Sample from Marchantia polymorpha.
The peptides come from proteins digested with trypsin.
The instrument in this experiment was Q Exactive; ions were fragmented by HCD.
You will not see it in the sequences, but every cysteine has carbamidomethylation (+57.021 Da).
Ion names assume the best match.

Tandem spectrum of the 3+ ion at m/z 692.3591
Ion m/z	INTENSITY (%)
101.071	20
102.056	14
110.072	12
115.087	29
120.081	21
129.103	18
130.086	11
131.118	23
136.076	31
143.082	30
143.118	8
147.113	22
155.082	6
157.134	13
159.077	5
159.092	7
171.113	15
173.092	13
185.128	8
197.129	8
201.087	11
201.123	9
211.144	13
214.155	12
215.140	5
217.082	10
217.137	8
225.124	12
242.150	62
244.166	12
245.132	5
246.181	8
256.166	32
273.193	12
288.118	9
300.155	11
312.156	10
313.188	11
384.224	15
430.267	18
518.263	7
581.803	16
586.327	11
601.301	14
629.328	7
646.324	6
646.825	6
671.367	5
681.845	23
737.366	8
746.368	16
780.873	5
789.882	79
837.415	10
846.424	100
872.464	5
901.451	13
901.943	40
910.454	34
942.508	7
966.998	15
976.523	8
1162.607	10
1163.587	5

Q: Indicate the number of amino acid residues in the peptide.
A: Residue count: 18.

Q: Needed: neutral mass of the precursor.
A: The calculation (m/z − 1.00728) × 3 returns 2074.055 Da.

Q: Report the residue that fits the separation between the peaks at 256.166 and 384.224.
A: Measured gap 128.058 versus residue mass 128.059: a match to glutamine (Q).

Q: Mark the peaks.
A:
101.071 → imm(Q)
102.056 → imm(E)
115.087 → a2
120.081 → imm(F)
129.103 → y1-H2O
130.086 → y1-NH3
143.082 → b2
147.113 → y1
157.134 → internal-AL-CO
159.092 → imm(W)
173.092 → internal-EA-CO
185.128 → internal-AL
201.087 → internal-EA
201.123 → internal-LS
214.155 → internal-LQ-CO
217.082 → internal-SE
242.150 → internal-LQ
246.181 → y2
256.166 → b3
288.118 → internal-SEA
313.188 → internal-ALQ
384.224 → b4
430.267 → y4
581.803 → y9^2
646.324 → y10^2
646.825 → y10^2 isotope
681.845 → y11^2
737.366 → y12-H2O^2
746.368 → y12^2
780.873 → y13-H2O^2
789.882 → y13^2
837.415 → y14-H2O^2
846.424 → y14^2
901.451 → y15-H2O^2
901.943 → y15-NH3^2
910.454 → y15^2
966.998 → y16^2
976.523 → y8
1162.607 → y9

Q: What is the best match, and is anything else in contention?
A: AALQLSEAEWENRFPSVK (99%)

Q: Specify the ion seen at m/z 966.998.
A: m/z 966.998: y16^2, the last 16 residues (LQLSEAEWENRFPSVK), charge 2+.

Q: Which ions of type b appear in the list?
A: b2, b3 and b4.